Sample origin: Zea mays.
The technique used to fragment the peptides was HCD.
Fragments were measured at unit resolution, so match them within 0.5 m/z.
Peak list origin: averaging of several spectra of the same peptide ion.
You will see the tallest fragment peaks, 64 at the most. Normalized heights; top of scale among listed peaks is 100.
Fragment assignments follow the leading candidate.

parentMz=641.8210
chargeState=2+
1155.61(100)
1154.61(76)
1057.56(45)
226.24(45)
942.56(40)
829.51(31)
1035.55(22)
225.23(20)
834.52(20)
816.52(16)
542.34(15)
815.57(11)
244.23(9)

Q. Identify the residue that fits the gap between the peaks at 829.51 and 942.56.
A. gap=113.05; residue=leucine or isoleucine (L/I); residue mass=113.08

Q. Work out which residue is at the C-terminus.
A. Lysine, symbol K.

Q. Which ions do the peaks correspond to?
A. 829.51: y7, 942.56: y8 +L, 1057.56: y9 +D, 1154.61: y10 +P, 226.24: b2 +KP, 1035.55: b9, 815.57: b7-H2O, 816.52: b7-NH3

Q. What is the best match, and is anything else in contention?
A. KPDLESYMATK (0.99)

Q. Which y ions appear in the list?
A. y7, y8, y9 and y10.